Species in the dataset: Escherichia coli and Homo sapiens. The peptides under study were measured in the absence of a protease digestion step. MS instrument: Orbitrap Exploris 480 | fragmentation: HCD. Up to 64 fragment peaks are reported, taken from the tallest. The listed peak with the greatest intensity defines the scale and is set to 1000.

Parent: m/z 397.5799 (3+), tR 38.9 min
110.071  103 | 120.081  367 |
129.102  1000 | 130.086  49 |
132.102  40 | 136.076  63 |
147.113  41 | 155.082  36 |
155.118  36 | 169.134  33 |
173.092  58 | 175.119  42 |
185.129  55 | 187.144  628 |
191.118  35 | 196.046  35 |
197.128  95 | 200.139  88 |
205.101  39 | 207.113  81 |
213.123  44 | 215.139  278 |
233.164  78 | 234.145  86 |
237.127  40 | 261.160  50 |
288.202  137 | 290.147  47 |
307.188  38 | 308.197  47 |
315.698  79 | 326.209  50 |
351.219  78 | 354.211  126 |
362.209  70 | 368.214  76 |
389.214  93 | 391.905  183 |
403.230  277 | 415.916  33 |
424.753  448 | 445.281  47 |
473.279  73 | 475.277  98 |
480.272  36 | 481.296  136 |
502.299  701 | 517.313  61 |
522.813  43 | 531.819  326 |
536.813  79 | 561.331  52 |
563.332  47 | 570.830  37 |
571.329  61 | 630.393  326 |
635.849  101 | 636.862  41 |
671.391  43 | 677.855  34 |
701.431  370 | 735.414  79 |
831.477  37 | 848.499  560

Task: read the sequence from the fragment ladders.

For precursor m/z 397.5799 and charge 3+: neutral mass 1189.718 Da.

Reading from the C-terminal end, the y series starts at water plus a proton (19.018):
y1 132.102: +113.084 = L/I
y2 288.202: +156.100 = R
y3 403.230: +115.028 = D
y4 502.299: +99.069 = V
y5 630.393: +128.094 = K
y6 701.431: +71.038 = A
y7 848.499: +147.068 = F
From the final y ion to the full peptide (MH+): 342.23 = a gap that this step does not resolve

Together the steps give (342.23 Da)FAKVDRL, with each open stretch written as its mass. I and L are not distinguished.

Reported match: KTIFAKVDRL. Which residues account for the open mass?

342.23 = KTI (calculated 342.227)
Total: 1189.718 Da calculated, 1189.718 Da from the precursor.

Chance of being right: 99%
Fragment matches: 502.299: y4, 187.144: int TI-28, 848.499: y7, 424.753: y7^2+, 701.431: y6, 120.081: Imm-F, 531.819: y9^2+, 630.393: y5, 215.139: int TI, 403.230: y3, 391.905: prec-17^3+, 288.202: y2, 481.296: y8^2+, 197.128: int TI-18, 200.139: int AK, 315.698: y5^2+, 351.219: y6^2+, 233.164: int IF-28, 473.279: b4-17, 362.209: int TIF, 261.160: int IF, 326.209: b3-17, 213.123: b2-17, 522.813: y9-18^2+, 132.102: y1, 307.188: y5-17^2+, 831.477: y7-17